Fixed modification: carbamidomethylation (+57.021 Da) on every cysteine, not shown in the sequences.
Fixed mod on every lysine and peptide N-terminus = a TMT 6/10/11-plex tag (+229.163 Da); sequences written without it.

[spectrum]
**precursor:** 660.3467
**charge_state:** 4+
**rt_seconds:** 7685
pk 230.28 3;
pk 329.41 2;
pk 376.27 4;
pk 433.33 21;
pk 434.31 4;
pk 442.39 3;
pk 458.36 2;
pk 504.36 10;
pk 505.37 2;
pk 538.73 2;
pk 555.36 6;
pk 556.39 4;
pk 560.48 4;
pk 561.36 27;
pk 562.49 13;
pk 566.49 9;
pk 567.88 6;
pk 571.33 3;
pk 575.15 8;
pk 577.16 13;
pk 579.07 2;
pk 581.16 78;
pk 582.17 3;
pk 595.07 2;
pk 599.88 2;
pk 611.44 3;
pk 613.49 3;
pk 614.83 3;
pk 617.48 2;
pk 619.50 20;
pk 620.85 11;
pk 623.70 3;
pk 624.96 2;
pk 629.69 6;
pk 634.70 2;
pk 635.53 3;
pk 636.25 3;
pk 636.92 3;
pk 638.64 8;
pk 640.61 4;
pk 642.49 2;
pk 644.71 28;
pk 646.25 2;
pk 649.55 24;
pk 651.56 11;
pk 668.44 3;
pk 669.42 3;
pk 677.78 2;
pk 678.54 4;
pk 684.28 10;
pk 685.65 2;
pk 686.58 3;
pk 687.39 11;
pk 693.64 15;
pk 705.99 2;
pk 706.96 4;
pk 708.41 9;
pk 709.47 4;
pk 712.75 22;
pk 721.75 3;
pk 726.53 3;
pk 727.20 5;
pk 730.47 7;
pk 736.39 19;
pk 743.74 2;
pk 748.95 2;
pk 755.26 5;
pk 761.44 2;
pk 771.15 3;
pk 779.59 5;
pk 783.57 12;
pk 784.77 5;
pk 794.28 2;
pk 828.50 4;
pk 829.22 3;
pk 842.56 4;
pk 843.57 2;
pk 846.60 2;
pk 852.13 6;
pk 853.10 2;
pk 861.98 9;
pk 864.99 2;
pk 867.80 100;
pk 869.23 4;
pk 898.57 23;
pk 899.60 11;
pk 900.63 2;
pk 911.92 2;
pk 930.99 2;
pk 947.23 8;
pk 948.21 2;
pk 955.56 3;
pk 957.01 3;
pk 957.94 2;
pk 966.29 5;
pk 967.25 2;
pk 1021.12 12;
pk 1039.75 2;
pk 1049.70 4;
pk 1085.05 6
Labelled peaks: y_1 +K (376.27), y_2 +G (433.33), y_3 +A (504.36), y_4 +G (561.36), y_5 +F (708.41), y_6 +A (779.59), y_14^2 (842.56), y_15^3 +G (581.16), y_16^3 +D (619.50), b_2 +VL (442.39), b_3 +L (555.36), b_4 +I (668.44), b_5 +D (783.57), b_6 +D (898.57), b_7 +G (955.56), b_11^2 (684.28), y_6-H2O (761.44), y_15-H2O^2 (861.98), y_2 isotope (434.31), y_3 isotope (505.37), y_4 isotope (562.49), y_5 isotope (709.47), b_5 isotope (784.77), b_6 isotope (899.60)
Candidates, best first:
* VLLIDDGPTLTHGEMAFGAGK + a calcium ion in place of two protons (+37.947 Da) (site open)	very likely, 90%
From protein: Cobalamin synthesis protein P47K (PAPYR_6463, A0ABQ8UME8)
Location: 876-896
Measured neutral mass: 2637.358 Da

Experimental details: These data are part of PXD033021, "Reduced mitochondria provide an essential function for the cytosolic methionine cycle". organism=Paratrimastix pyriformis. The digest was prepared with trypsin. Spectra were recorded on Orbitrap Fusion using CID fragmentation. Fragment m/z values are accurate only to about 0.5.